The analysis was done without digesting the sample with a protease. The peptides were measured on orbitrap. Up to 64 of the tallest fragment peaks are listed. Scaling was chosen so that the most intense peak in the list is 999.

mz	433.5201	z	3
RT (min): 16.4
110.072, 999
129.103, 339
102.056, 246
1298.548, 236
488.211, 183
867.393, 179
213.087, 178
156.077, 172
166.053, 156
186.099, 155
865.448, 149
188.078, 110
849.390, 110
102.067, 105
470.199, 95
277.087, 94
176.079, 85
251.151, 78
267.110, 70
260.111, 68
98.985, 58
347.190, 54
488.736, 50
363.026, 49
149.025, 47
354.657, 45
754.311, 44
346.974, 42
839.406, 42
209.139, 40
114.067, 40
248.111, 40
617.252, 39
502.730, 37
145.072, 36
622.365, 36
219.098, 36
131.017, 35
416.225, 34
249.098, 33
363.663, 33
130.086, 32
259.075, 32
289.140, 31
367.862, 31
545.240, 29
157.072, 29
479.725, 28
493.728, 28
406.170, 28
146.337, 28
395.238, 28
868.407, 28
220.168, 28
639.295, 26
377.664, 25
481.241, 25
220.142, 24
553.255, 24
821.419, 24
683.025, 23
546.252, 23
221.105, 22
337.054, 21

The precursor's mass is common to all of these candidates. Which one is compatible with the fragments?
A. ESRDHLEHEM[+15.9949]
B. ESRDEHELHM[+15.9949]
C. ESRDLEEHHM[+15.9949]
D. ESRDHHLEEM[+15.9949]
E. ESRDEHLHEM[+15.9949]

E, which is ESRDEHLHEM[+15.9949]. A count of matched b and y ions gives 5 for A, 7 for B, 3 for C, 4 for D and 9 for E.

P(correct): 99%
Annotated peaks: {"y1": 166.053, "y4": 545.240, "y6++": 406.170, "b4": 488.211, "b5": 617.252, "b6": 754.311, "b6++": 377.664, "b7": 867.393, "b8++": 502.730, "y2-H2O": 277.087, "y4-CH4SO": 481.241, "b4-H2O": 470.199, "b7-H2O": 849.390, "b8-H2O++": 493.728, "a1": 102.056, "prec": 1298.548, "int(EH-H2O)": 249.098, "int(HL)": 251.151, "int(EH)": 267.110, "imm(H)": 110.072}